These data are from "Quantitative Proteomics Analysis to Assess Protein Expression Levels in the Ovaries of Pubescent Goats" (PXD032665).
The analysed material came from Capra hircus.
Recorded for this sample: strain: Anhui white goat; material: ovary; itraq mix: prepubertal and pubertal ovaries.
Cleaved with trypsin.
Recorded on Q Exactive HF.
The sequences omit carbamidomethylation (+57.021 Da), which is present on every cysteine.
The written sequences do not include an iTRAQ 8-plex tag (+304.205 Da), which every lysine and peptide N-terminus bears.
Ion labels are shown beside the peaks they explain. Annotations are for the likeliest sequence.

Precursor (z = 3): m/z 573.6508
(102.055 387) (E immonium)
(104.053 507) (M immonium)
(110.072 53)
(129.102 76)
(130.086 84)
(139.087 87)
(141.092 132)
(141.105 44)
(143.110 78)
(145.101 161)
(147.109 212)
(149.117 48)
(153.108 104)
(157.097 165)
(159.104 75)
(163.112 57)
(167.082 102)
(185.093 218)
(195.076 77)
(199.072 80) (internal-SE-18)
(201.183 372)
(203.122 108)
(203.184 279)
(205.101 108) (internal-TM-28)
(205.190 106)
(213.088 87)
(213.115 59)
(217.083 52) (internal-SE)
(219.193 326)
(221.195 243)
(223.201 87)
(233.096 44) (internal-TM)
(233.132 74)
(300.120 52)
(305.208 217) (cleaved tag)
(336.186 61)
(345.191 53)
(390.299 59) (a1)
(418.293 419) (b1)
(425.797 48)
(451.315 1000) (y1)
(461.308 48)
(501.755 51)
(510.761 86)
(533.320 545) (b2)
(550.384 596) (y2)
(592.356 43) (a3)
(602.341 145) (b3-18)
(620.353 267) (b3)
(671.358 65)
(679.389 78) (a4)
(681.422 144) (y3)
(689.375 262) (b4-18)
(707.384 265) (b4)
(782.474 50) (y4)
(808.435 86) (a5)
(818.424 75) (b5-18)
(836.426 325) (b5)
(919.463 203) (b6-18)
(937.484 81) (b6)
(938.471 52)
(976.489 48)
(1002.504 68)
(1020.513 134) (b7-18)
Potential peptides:
- LDSSETTMVK 0.99
Molecular formula: C59[13C]14H127N17[15N]2O25S
Monoisotopic mass: 1717.9382 Da
Backbone bonds with an ion: 9 of 9
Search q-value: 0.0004
Residues whose order the peaks leave open: none